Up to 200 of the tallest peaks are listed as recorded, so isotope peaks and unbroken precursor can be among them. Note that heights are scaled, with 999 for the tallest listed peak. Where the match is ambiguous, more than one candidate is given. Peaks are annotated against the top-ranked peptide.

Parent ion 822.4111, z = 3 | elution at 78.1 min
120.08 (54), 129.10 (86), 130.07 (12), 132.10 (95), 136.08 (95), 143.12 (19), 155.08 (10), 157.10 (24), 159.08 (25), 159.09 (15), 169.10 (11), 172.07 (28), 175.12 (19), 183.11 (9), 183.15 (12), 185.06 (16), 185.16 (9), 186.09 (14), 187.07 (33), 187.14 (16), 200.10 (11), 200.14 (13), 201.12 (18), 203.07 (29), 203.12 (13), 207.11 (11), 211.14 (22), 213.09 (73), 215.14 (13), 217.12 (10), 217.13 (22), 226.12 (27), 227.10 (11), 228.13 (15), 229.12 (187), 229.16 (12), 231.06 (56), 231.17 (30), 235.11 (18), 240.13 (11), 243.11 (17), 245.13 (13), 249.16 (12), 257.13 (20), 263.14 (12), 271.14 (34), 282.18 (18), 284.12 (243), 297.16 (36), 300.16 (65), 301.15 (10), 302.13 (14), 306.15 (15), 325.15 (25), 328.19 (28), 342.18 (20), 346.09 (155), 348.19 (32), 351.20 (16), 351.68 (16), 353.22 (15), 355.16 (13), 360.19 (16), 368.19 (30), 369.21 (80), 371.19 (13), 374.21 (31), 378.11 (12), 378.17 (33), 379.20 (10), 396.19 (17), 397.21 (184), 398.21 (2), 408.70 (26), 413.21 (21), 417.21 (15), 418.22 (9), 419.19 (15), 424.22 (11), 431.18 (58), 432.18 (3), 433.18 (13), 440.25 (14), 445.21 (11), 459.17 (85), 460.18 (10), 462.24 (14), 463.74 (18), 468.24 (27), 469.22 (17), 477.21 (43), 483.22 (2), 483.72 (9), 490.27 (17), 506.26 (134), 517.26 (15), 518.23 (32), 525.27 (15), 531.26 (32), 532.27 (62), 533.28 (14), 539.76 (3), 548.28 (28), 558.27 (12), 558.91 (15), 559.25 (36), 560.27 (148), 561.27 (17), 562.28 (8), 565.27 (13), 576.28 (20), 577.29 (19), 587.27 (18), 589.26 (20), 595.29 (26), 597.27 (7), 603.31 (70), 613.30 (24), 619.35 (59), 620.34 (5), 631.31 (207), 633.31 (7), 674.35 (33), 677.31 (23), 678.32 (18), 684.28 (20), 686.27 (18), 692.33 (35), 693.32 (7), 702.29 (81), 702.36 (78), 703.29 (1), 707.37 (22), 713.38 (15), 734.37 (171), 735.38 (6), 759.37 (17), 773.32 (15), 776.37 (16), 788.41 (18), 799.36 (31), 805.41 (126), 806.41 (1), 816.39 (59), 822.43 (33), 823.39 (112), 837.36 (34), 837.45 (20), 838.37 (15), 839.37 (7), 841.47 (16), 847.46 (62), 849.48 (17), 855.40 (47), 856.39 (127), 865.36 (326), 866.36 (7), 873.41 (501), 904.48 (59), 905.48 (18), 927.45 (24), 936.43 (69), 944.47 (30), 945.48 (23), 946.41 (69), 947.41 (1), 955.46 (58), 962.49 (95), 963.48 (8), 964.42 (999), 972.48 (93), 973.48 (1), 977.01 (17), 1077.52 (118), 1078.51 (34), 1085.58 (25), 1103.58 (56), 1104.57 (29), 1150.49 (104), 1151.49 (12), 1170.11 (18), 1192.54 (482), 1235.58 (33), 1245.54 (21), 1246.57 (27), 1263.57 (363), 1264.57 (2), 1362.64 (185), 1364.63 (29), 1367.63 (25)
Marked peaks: 132.10 = y1 +L | 231.17 = y2 +V | 707.37 = y7 | 1103.58 = y11 | 231.06 = b2 +DD | 346.09 = b3 +D | 459.17 = b4 +I | 587.27 = b5 +K | 702.29 = b6 +D | 865.36 = b7 +Y | 433.18 = b7 2+ | 964.42 = b8 +V | 1077.52 = b9 +I | 1192.54 = b10 +D | 1263.57 = b11 +A | 1362.64 = b12 +V | 684.28 = b6-H2O | 946.41 = b8-H2O | 203.07 = a2 | 431.18 = a4 | 837.36 = a7 | 936.43 = a8 | 1235.58 = a11 | 129.10 = GV-CO internal | 157.10 = GV internal | 159.08 = DA-CO internal | 172.07 = NG internal | 186.09 = AN internal | 187.07 = DA internal | 201.12 = DI-CO internal | 207.11 = YA-CO internal | 213.09 = PD internal | 229.12 = DI internal | 235.11 = YA internal | 243.11 = ANG internal | 257.13 = AAN internal | 263.14 = YV internal | 271.14 = NGV internal | 284.12 = PDA internal | 300.16 = IDA internal | 306.15 = YAA internal | 328.19 = VID internal | 342.18 = ANGV internal | 348.19 = AIY internal | 378.17 = DYV internal | 397.21 = PDAI internal | 506.26 = KDYV internal | 560.27 = PDAIY internal | 631.31 = PDAIYA internal | 136.08 = Y immonium | 398.21 = PDAI internal iso1 | 432.18 = a4 iso1 | 561.27 = PDAIY internal iso1 | 703.29 = b6 iso1 | 838.37 = a7 iso1 | 839.37 = a7 iso2 | 866.36 = b7 iso1 | 947.41 = b8-H2O iso1 | 1264.57 = b11 iso1
Best candidate: DDDIKDYVIDAVPDAIYAANGVL (99%)
Modifications: none
Formula: C110H169N25O39
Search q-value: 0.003
Cleavage: one end was not made by the enzyme
Order taken from the database: P13-I16, Y17-G21

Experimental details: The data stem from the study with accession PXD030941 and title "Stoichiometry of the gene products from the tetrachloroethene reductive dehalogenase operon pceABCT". Digestion of the proteins employed trypsin. MS/MS acquired on Orbitrap Exploris 480.